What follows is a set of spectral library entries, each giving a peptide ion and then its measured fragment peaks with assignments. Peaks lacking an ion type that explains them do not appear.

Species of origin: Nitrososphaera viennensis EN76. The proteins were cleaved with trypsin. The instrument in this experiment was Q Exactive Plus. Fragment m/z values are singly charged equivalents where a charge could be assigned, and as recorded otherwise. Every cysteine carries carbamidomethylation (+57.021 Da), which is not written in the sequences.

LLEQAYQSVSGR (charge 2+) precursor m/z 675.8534
101.071	5	imm(Q)
102.055	6	imm(E)
136.076	15	imm(Y)
175.119	2	y1
199.180	100	a2
200.103	3	QA internal
215.139	7	LE-28 internal
227.175	75	b2
232.139	11	y2
240.098	21	EQ-18 internal
243.134	12	LE internal
258.108	17	EQ internal
292.128	3	YQ internal
311.135	18	EQA-18 internal
319.173	23	y3
329.146	7	EQA internal
356.218	15	b3
363.166	3	QAY internal
371.193	9	LEQ internal
418.238	7	y4
442.228	5	LEQA internal
484.278	2	b4
489.242	5	y9-18(2+)
505.272	42	y5
555.314	3	b5
616.305	9	y6-17
633.331	39	y6
796.394	77	y7
850.404	2	y8-17
867.430	71	y8
978.458	9	y9-17
995.489	51	y9
1106.520	4	y10-18
1107.502	5	y10-17
1124.533	73	y10
Conf.: confident